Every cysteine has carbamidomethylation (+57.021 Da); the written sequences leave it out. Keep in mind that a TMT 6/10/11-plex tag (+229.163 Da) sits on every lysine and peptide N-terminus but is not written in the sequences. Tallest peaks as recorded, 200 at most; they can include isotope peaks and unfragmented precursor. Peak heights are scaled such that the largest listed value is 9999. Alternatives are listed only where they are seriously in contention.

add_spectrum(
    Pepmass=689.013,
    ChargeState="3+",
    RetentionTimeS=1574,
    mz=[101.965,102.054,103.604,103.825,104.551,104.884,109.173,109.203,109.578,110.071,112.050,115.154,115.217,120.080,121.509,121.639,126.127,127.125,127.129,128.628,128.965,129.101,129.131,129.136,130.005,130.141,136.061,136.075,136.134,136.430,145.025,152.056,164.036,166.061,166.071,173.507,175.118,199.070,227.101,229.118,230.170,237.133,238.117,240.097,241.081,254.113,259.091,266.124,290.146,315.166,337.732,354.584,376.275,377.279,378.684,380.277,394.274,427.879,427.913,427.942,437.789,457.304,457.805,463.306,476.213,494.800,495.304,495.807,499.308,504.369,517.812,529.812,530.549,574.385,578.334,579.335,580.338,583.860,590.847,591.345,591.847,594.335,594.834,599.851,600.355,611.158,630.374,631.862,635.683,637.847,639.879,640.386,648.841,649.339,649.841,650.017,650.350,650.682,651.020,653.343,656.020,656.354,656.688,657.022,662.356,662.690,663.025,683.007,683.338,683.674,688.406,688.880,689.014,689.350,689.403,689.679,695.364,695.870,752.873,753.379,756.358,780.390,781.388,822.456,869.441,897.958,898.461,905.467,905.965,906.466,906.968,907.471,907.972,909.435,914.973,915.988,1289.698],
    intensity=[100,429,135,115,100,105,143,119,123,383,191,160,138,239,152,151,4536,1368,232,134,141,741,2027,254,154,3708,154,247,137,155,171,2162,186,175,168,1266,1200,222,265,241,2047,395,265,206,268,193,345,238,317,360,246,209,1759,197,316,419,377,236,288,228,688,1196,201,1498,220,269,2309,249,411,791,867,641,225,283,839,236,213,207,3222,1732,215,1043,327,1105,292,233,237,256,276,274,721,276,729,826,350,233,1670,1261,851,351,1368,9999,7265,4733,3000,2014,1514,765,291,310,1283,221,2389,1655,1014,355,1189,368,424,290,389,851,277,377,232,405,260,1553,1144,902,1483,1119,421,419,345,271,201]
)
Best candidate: KSLSDS(+79.97)ESDDSK
ID confidence: 99%
Other possibilities: nothing close
Mods: phosphorylation on S6
Molecular formula: C74[13C]12H145N17[15N]3O35P
Monoisotopic mass: 2064.0232 Da
Backbone bonds with an ion: 9 of 11
Source protein: Chromobox protein homolog 3 (CBX3, Q13185)
Protein's organism: Homo sapiens
Observed mass: 2064.017 Da
Residues the ladder does not order: K1-S2, S8-D9
Fragment matches: y1 = 376.275, y2 = 463.306, y3 = 578.334, y5 = 780.390, y6 = 909.435, b2 2+ = 337.732, b3 2+ = 394.274, b4 2+ = 437.789, b5 2+ = 495.304, b6-H3PO4 2+ = 529.812, b7-H3PO4 2+ = 594.335, b8-H3PO4 2+ = 637.847, b9-H3PO4 2+ = 695.364, b10-H3PO4 2+ = 752.873, p-H3PO4 3+ = 656.354, p-H2O 3+ = 683.007, p 3+ = 689.014, imm. E = 102.054, tag ion = 230.170, reporter = 126.127, reporter = 127.125, reporter = 127.129, reporter = 129.131, reporter = 129.136, reporter = 130.141, y1 M+1 = 377.279, b5 2+ M+1 = 495.807, y3 M+1 = 579.335, b7-H3PO4 2+ M+1 = 594.834, p-H3PO4 3+ M+1 = 656.688, p-H3PO4 3+ M+2 = 657.022, p-H2O 3+ M+1 = 683.338, p-H2O 3+ M+2 = 683.674, p 3+ M+1 = 689.350, p 3+ M+2 = 689.679, b9-H3PO4 2+ M+1 = 695.870, b10-H3PO4 2+ M+1 = 753.379, y5 M+1 = 781.388

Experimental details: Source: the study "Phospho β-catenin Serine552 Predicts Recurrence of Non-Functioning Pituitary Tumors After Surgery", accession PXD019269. The biological material was derived from Homo sapiens. Experimental condition: material: pituitary tumour tissue; clinical group: non-functioning pituitary tumour; extract: TiO2 phosphopeptide enrichment; tmt channels: non-invasive/non-recurrent (126), invasive (127, 129), recurrent (130); fraction: bRPLC fraction 5. The proteins underwent trypsin digestion. How were the spectra acquired? On LTQ Orbitrap, using HCD.